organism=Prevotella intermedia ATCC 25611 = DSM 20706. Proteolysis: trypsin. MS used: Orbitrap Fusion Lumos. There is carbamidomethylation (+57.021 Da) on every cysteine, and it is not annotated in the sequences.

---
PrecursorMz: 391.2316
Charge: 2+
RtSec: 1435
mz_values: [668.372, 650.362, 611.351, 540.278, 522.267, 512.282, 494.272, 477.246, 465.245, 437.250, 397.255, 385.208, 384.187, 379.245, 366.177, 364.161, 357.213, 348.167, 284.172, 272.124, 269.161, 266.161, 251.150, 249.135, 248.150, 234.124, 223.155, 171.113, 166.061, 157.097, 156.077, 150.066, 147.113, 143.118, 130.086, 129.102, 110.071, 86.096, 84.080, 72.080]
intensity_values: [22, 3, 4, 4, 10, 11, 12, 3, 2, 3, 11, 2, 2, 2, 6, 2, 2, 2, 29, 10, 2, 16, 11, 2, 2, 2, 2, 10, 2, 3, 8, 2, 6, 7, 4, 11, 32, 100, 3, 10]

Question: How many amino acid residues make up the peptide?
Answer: It has 7 residues.

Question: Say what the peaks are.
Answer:
ion	m/z
immonium L/I	86.096
immonium H	110.071
y(2)	284.172
y(6)	668.372
y(2)-H2O	266.161
y(4)-H2O	494.272
y(4)	512.282
int(LH)	251.150
y(3)	397.255
y(1)-H2O	129.102
b(2)	171.113
int(GVD)	272.124
immonium V	72.080
a(2)	143.118
int(DLH)	366.177
y(1)	147.113
y(5)	611.351
y(1)-NH3	130.086
int(GV)	157.097
immonium K-NH3	84.080
y(6)-H2O	650.362
int(LH-CO)	223.155
a(4)	357.213
b(4)	385.208
y(3)-H2O	379.245
int(VDLH)	465.245

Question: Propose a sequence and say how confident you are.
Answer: LGVDLHK, probability 0.99